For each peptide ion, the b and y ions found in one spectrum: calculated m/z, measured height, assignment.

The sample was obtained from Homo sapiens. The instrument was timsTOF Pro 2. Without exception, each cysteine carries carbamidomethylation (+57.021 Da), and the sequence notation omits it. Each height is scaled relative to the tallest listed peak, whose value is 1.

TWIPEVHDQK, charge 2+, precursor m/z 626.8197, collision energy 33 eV
852.421 = 1.00 [y7]
288.134 = 0.58 [b2]
401.218 = 0.26 [b3]
965.505 = 0.22 [y8]
627.314 = 0.21 [b5]
626.326 = 0.19 [y5]
527.257 = 0.17 [y4]
390.198 = 0.14 [y3]
755.368 = 0.13 [y6]
978.468 = 0.11 [b8]

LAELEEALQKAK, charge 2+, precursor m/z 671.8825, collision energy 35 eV
314.171 = 1.00 [b3]
916.510 = 0.88 [y8]
756.377 = 0.78 [b7]
787.467 = 0.70 [y7]
1196.652 = 0.64 [b11]
1229.674 = 0.64 [y11]
658.425 = 0.59 [y6]
427.255 = 0.52 [b4]
474.303 = 0.45 [y4]
685.340 = 0.39 [b6]
1029.594 = 0.37 [y9]
346.245 = 0.35 [y3]
997.520 = 0.32 [b9]
1158.636 = 0.32 [y10]
556.298 = 0.29 [b5]
587.388 = 0.29 [y5]
869.461 = 0.27 [b8]

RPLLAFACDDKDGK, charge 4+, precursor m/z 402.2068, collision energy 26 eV
339.159 = 1.00 [y6^2]
677.310 = 0.78 [y6]
908.378 = 0.76 [y8]
367.245 = 0.74 [b3]
480.329 = 0.68 [b4]
551.366 = 0.68 [b5]
837.341 = 0.58 [y7]
447.256 = 0.52 [y4]
319.161 = 0.18 [y3]

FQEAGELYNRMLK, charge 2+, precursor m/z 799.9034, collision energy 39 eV
276.134 = 1.00 [b2]
405.177 = 0.91 [b3]
547.338 = 0.70 [y4]
824.445 = 0.64 [y6]
1194.630 = 0.61 [y10]
1123.593 = 0.51 [y9]
1066.571 = 0.42 [y8]
1339.610 = 0.33 [b11]
1323.673 = 0.30 [y11]
1452.694 = 0.28 [b12]
1208.569 = 0.10 [b10]

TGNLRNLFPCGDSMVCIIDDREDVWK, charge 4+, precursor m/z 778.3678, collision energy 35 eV
769.432 = 1.00 [b7]
916.500 = 0.96 [b8]
385.219 = 0.92 [b7^2]
774.380 = 0.74 [y12^2]
947.458 = 0.67 [y7]
1049.456 = 0.64 [y17^2]
542.305 = 0.62 [b5]
1013.553 = 0.61 [b9]
940.930 = 0.55 [y15^2]
832.431 = 0.48 [y6]
656.347 = 0.47 [b6]
883.416 = 0.38 [y14^2]
1097.982 = 0.12 [y18^2]
1476.694 = 0.06 [y24^2]

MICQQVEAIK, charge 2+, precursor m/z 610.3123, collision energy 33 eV
405.162 = 1.00 [b3]
331.234 = 0.91 [y3]
460.277 = 0.86 [y4]
815.462 = 0.81 [y7]
661.280 = 0.75 [b5]
559.345 = 0.65 [y5]
889.391 = 0.64 [b7]
260.197 = 0.60 [y2]
975.493 = 0.58 [y8]
1073.512 = 0.53 [b9]
245.132 = 0.50 [b2]
687.404 = 0.41 [y6]
760.348 = 0.32 [b6]

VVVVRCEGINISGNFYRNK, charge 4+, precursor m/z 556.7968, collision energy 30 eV
692.374 = 1.00 [b13^2]
549.788 = 0.86 [y9^2]
493.246 = 0.85 [y8^2]
450.242 = 0.83 [b8^2]
663.864 = 0.82 [b12^2]
606.810 = 0.78 [y10^2]
449.730 = 0.77 [y7^2]
421.219 = 0.65 [y6^2]
417.257 = 0.62 [y3]
841.432 = 0.61 [y6]
985.485 = 0.59 [y8]
727.389 = 0.58 [y5]
1212.612 = 0.53 [y10]
580.320 = 0.52 [y4]
898.453 = 0.46 [y7]
899.477 = 0.42 [b8]
1098.569 = 0.41 [y9]
1126.604 = 0.41 [b10]
963.984 = 0.37 [y16^2]
1012.561 = 0.36 [b9]
1013.518 = 0.35 [y17^2]
842.455 = 0.34 [b7]